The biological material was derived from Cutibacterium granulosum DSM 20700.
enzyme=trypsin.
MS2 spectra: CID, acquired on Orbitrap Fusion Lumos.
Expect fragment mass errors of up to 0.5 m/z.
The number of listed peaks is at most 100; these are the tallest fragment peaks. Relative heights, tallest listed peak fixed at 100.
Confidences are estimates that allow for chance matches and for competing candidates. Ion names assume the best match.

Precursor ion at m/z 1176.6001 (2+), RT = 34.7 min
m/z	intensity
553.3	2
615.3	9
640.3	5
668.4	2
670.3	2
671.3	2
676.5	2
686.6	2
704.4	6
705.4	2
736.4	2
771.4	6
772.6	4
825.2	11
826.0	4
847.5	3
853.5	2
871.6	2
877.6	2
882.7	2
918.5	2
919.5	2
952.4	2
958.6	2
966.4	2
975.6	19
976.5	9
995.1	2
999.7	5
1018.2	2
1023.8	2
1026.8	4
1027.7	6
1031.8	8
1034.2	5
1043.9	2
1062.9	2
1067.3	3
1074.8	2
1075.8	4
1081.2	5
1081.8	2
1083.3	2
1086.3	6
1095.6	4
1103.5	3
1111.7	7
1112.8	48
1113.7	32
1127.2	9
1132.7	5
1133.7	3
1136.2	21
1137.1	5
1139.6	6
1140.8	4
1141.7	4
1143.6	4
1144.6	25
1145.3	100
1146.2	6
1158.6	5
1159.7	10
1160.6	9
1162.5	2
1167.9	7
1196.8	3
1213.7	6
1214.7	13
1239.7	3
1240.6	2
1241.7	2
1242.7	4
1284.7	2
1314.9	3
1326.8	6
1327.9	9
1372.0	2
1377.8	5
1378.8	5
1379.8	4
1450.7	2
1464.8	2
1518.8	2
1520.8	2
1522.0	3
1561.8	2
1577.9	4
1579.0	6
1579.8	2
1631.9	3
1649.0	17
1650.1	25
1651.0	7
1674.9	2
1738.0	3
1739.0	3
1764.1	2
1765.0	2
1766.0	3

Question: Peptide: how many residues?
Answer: The peptide has 23 residues.

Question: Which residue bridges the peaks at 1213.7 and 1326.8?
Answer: It works out to 113.1, which fits leucine or isoleucine (L/I) (residue mass 113.1).

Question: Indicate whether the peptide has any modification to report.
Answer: Yes, it carries oxidation on M4.

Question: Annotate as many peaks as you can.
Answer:
615.3,y6
771.4,y7 +R
918.5,y8 +F
975.6,y9 +G
1112.8,y10 +H
1213.7,y11 +T
1326.8,y12 +L
1520.8,y14 +GH
1577.9,y15 +G
1649.0,y16 +A
825.2,y16²⁺
1764.1,y17 +D
704.4,b7
1139.6,b12
1377.8,b14 +TH
1738.0,b17 +GFR
1196.8,y11-NH3
1631.9,y16-NH3
676.5,a7
705.4,b7 isotope
976.5,y9 isotope
1113.7,y10 isotope
1140.8,b12 isotope
1378.8,b14 isotope
1522.0,y14 isotope
1739.0,b17 isotope
1765.0,y17 isotope

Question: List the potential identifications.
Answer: AIGM[+15.9949]SLDAGGHLTHGFRPNISGK
Assignment confidence: 99%